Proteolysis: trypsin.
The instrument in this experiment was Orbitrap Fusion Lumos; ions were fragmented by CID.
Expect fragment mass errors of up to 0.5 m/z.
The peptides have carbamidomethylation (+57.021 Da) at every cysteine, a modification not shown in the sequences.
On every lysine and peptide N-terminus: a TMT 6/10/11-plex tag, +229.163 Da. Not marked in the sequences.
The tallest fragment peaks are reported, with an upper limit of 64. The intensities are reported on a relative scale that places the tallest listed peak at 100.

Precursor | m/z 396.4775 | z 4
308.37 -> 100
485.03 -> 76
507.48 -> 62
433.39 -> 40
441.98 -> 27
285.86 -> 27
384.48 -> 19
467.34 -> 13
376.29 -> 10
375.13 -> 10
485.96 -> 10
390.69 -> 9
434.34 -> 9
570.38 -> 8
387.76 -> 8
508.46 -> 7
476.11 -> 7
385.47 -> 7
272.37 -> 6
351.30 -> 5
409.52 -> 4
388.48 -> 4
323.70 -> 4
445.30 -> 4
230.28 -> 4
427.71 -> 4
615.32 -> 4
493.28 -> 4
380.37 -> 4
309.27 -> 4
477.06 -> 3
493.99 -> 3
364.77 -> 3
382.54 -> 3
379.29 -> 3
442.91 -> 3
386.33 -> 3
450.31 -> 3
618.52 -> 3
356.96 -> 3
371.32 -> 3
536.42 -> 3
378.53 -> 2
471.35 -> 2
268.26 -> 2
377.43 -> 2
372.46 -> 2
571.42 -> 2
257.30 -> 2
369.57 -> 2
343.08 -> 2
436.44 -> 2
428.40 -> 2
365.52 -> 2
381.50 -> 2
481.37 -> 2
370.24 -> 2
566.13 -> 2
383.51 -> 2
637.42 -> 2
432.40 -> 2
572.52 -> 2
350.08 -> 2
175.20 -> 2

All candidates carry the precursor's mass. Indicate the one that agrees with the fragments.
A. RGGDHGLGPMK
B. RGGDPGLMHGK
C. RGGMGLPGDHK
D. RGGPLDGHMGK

B = RGGDPGLMHGK.

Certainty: firm, 99%
Fragment matches: 285.86 y3^2+ | 308.37 b4^2+ | 376.29 y1 | 377.43 y1 iso1 | 384.48 b9^3+ | 433.39 y2 | 434.34 y2 iso1 | 441.98 b7^2+ | 485.03 y7^2+ | 507.48 b8^2+ | 570.38 y3 | 571.42 y3 iso1 | 615.32 b4